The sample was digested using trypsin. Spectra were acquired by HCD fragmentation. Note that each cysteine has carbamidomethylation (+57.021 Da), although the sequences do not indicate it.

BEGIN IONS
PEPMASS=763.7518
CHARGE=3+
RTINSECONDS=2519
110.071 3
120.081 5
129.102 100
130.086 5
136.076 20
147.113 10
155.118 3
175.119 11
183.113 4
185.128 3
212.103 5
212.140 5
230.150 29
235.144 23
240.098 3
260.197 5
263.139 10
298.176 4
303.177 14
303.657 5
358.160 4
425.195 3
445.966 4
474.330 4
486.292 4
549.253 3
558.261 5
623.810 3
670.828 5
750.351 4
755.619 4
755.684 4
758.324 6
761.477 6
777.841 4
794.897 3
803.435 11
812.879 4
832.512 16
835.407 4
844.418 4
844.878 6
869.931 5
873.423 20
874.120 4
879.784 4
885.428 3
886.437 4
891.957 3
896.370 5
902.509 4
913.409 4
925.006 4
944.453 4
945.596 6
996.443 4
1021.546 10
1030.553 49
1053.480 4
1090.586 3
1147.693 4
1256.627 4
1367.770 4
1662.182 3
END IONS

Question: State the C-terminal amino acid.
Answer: The residue is lysine (K).

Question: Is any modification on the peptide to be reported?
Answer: Modifications to report: none.

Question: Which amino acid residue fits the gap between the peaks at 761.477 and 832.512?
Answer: With a residue mass of 71.037, alanine (A) matches the gap of 71.035.

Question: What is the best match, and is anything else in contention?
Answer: TKPNTKDHGYTTLATSVTLLK, very strong

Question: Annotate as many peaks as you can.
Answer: 129.102 = y1-H2O; 1030.553 = y19++; 230.150 = b2; 136.076 = Y immonium; 832.512 = y8; 147.113 = y1; 1021.546 = y19-H2O++; 263.139 = b5-NH3++; 945.596 = y9; 761.477 = y7; 212.140 = b2-H2O; 260.197 = y2; 130.086 = y1-NH3; 1367.770 = y13; 1147.693 = y11; 925.006 = y17++; 474.330 = y4; 110.071 = H immonium

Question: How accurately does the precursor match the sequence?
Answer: Theoretical m/z 763.7531; mass error -1.8 ppm.